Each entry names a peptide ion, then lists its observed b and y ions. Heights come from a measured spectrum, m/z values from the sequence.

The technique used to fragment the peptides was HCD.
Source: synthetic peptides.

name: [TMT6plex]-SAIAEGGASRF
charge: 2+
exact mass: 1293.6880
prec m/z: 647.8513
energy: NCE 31
MZ	Abund	assignment
166.09	0.07	y1
317.20	0.31	b1
322.19	0.03	y2
388.24	0.46	b2
480.26	0.03	y4
501.32	0.55	b3
537.28	0.04	y5
565.31	0.91	b10^2+
572.36	0.50	b4
594.30	0.96	y6
701.40	1.00	b5
723.34	0.21	y7
758.42	0.18	b6
794.38	0.59	y8
815.45	0.50	b7
886.48	0.40	b8
907.46	0.40	y9
973.52	0.26	b9
978.50	0.45	y10
END

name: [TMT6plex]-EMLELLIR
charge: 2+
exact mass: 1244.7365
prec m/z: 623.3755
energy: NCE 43
MZ	Abund	assignment
175.12	0.88	y1
288.20	0.09	y2
359.21	0.32	b1
401.29	0.07	y3
490.25	0.28	b2
514.37	0.27	y4
603.34	0.29	b3
643.41	0.07	y5
732.38	1.00	b4
756.50	0.06	y6
845.46	0.54	b5
887.54	0.17	y7
958.55	0.14	b6
END

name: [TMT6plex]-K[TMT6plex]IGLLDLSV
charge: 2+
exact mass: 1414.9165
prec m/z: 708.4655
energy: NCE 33
MZ	Abund	assignment
205.12	0.05	y2
435.81	0.07	b4^2+
492.35	0.10	b5^2+
549.87	1.00	b6^2+
587.43	0.03	b1
606.41	0.39	b7^2+
649.93	0.32	b8^2+
700.51	0.01	b2
870.62	0.02	b4
983.70	0.01	b5
1098.73	0.03	b6
1211.81	0.01	b7
END

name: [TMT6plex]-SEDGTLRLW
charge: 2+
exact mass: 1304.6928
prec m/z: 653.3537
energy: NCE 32
MZ	Abund	assignment
205.10	0.07	y1
317.20	0.05	b1
318.18	0.07	y2
446.24	0.12	b2
474.28	0.02	y3
494.77	0.39	b7^2+
551.31	0.12	b8^2+
561.27	0.88	b3
587.37	0.02	y4
618.29	0.05	b4
688.41	0.01	y5
719.34	0.16	b5
745.44	1.00	y6
832.42	0.08	b6
860.46	0.13	y7
989.51	0.05	y8
END

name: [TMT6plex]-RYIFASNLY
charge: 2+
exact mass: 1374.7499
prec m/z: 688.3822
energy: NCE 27
MZ	Abund	assignment
182.08	0.07	y1
295.17	0.10	y2
386.27	0.03	b1
405.25	0.02	b4^2+
409.21	0.02	y3
440.77	0.05	b5^2+
484.28	0.07	b6^2+
541.30	0.90	b7^2+
549.33	0.01	b2
597.85	1.00	b8^2+
662.42	0.05	b3
809.49	0.04	b4
880.52	0.07	b5
967.56	0.06	b6
1081.60	0.27	b7
1194.68	0.04	b8
END

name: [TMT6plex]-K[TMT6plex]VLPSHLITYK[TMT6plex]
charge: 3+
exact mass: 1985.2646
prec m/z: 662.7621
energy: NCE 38
MZ	Abund	assignment
294.22	0.07	b1^2+
343.75	0.22	b2^2+
376.28	0.27	y1
400.29	0.51	b3^2+
448.82	0.05	b4^2+
492.34	0.29	b5^2+
502.31	0.04	y6^2+
539.34	0.30	y2
560.87	1.00	b6^2+
587.43	0.11	b1
594.35	0.02	y8^2+
617.41	0.34	b7^2+
640.39	0.65	y3
673.95	0.08	b8^2+
686.50	0.11	b2
724.47	0.02	b9^2+
753.47	0.57	y4
799.58	0.17	b3
866.55	0.21	y5
983.67	0.12	b5
1003.61	0.02	y6
1090.65	0.02	y7
1120.72	0.03	b6
1187.70	0.07	y8
END

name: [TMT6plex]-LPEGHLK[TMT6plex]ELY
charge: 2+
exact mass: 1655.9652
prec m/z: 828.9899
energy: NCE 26
MZ	Abund	assignment
343.25	0.60	b1
544.82	0.02	y7^2+
569.35	0.10	b3
617.39	0.13	b7^2+
626.37	0.02	b4
657.87	0.37	y9^2+
681.91	0.26	b8^2+
738.45	0.36	b9^2+
763.43	0.05	b5
781.47	0.08	y4
876.51	0.04	b6
894.55	0.07	y5
1031.61	0.04	y6
1088.63	0.13	y7
1217.67	0.02	y8
1314.73	1.00	y9
END

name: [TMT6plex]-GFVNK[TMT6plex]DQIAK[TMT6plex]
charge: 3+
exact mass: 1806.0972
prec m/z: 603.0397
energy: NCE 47
MZ	Abund	assignment
287.19	0.80	b1
376.28	0.96	y1
434.26	1.00	b2
447.31	0.97	y2
502.82	0.05	b5^2+
533.33	0.41	b3
560.40	0.16	y3
624.36	0.11	b7^2+
637.90	0.05	y7^2+
647.37	0.32	b4
687.43	0.08	y8^2+
688.46	0.32	y4
803.48	0.15	y5
1119.66	0.10	b6
END